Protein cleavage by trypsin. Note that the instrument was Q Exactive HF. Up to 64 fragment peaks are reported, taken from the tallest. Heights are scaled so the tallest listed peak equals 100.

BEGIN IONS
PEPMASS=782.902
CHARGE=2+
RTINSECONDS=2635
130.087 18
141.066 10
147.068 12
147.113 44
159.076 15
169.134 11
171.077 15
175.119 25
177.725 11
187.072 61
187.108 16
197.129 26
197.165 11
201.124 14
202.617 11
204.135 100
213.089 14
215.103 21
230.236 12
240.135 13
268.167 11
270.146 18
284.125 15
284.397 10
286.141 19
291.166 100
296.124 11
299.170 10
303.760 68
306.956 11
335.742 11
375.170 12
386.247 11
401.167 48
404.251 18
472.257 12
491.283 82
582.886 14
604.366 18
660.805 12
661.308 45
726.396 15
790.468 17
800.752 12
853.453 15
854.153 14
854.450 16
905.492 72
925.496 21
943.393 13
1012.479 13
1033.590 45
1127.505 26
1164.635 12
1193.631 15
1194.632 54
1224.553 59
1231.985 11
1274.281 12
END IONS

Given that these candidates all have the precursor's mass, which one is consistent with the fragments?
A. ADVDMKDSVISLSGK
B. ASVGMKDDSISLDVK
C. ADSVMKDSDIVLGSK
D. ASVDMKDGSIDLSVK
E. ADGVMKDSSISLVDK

Option A: ADVDMKDSVISLSGK.

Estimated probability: 0.99
Fragment annotation:
147.113  y1
204.135  y2
291.166  y3
404.251  y4
491.283  y5
604.366  y6
790.468  y8
905.492  y9
1033.590  y10
1164.635  y11
187.072  b2
286.141  b3
401.167  b4
130.087  y1-NH3
187.108  y2-NH3
159.076  a2
201.124  int. IS
215.103  int. DV
375.170  int. DMK